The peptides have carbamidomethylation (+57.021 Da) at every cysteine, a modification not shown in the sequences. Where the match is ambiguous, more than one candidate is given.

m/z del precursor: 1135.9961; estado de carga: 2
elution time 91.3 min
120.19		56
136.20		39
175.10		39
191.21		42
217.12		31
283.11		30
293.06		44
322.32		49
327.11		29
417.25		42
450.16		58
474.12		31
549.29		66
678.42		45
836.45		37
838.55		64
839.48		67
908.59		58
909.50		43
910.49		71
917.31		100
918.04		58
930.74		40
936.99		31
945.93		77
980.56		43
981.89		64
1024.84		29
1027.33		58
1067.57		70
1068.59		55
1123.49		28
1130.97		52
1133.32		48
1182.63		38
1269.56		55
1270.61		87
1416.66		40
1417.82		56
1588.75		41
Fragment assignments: 175.10 (y1); 322.32 (y2); 450.16 (y3); 549.29 (y4); 678.42 (y5); 838.55 (y6); 980.56 (y8); 1067.57 (y9); 1182.63 (y10); 1269.56 (y11); 1416.66 (y12); 1588.75 (y14); 917.31 (y16^2); 1027.33 (y18^2); 191.21 (a2); 120.19 (Imm-F); 136.20 (Imm-Y); 1068.59 (y9 M+1)
Match: AFYGPFGDFSDSAACEVQFR 0.99
Modifications: only the fixed ones; Theoretical neutral mass: 2269.9739 Da; Measured neutral mass: 2269.978 Da

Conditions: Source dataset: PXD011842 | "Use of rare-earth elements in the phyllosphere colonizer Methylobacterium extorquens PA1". Organism(s): Methylorubrum extorquens PA1. The proteins had been digested by trypsin. Instrument and fragmentation method: Orbitrap Fusion, HCD. Fragment m/z values are accurate only to about 0.5.